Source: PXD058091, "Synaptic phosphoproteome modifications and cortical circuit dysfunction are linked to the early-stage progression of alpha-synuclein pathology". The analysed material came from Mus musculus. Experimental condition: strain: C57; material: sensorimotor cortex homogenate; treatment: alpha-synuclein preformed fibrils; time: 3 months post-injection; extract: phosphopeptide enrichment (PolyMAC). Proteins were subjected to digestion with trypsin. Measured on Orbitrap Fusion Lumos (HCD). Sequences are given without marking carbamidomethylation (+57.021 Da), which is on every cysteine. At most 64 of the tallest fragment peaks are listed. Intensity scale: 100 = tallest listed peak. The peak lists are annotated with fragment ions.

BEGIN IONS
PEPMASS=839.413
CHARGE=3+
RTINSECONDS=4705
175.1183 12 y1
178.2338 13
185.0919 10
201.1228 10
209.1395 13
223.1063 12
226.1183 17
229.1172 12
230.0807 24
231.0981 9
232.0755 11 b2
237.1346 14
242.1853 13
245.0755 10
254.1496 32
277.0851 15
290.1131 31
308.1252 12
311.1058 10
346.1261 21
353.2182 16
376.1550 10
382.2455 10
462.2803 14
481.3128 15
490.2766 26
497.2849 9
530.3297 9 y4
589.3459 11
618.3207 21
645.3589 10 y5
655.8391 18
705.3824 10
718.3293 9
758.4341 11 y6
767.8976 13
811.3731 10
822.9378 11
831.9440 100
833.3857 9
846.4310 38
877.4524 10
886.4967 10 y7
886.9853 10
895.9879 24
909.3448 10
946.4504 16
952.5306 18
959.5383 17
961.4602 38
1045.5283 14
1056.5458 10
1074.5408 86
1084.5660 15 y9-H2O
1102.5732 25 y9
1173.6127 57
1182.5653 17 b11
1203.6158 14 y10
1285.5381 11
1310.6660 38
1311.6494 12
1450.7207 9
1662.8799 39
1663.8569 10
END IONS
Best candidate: ACVVHGSDLKDMTSEQLDEILR
Confidence: 90%
Runners-up: none close
PTMs: only the fixed ones | Elemental formula: C104H174N30O38S2 | Calculated monoisotopic mass: 2515.2047 Da | Matched intensity: 11% | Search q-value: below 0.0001 | Protein match: Sodium/potassium-transporting ATPase subunit alpha-2 (Atp1a2, Q6PIE5) | Taxon: Mus musculus | Order not fixed by the main ion series: A1-C2, V3-D11, S14-E15, E19-L21